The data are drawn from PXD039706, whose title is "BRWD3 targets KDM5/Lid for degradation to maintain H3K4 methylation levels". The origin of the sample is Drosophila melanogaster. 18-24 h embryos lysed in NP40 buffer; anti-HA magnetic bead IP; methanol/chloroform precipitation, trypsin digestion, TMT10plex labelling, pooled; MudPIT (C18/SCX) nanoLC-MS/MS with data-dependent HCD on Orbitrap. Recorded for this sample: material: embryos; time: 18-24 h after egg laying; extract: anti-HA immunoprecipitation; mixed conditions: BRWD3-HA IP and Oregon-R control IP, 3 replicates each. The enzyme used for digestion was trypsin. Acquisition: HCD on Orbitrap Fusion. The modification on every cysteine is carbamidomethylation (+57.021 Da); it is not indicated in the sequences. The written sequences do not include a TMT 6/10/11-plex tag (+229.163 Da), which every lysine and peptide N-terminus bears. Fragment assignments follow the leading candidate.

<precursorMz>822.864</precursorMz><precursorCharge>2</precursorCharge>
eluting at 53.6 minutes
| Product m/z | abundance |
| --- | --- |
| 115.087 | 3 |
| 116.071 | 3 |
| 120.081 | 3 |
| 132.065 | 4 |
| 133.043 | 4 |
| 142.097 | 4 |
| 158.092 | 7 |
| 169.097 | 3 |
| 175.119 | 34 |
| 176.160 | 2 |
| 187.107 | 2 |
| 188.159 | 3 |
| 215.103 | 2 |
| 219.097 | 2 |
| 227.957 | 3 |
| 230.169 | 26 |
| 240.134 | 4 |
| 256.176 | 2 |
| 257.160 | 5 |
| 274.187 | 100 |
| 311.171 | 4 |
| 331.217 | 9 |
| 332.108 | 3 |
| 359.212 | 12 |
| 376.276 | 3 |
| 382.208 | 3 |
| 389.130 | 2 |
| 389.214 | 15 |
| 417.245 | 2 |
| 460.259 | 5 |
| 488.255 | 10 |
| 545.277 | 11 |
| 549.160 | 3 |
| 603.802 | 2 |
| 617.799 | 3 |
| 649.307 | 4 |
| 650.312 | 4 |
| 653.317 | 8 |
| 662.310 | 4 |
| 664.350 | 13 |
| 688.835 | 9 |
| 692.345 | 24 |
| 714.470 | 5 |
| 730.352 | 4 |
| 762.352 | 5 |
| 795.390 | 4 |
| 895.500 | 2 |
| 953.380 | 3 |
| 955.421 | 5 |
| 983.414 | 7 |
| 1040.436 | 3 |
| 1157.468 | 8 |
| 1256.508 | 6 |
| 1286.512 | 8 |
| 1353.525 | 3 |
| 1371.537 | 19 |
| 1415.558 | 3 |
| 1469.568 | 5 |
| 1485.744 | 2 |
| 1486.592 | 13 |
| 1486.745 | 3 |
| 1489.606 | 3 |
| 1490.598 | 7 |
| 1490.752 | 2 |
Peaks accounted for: y1+ +R at 175.119 | y2+ +V at 274.187 | y3+ +D at 389.214 | y6+ +GTD at 662.310 | y8+ +MC at 953.380 | y10+ +GF at 1157.468 | y11+ +E at 1286.512 | b1+ +E at 359.212 | b2+ +E at 488.255 | b3+ +G at 545.277 | b4+ +F at 692.345 | b6+ +MC at 983.414 | b7+ +G at 1040.436 | b9+ +TD at 1256.508 | b10+ +D at 1371.537 | y1-NH3+ at 158.092 | y2-H2O+ at 256.176 | y2-NH3+ at 257.160 | b10-H2O+ at 1353.525 | a1+ at 331.217 | a2+ at 460.259 | a4+ at 664.350 | a6+ at 955.421 | int DV-CO at 187.107 | int DV at 215.103 | int TDD at 332.108 | int GTDD at 389.130 | immonium F at 120.081 | immonium C(cam) at 133.043 | intact tag at 230.169
What it could be:
- EEGFMCGTDDVR	0.99
PTMs: only the fixed ones; Calculated mass: 1643.7122 Da; Explained intensity: 72%; Precursor neutral mass: 1643.713 Da; Residues whose order the peaks leave open: M5-C6, T8-D9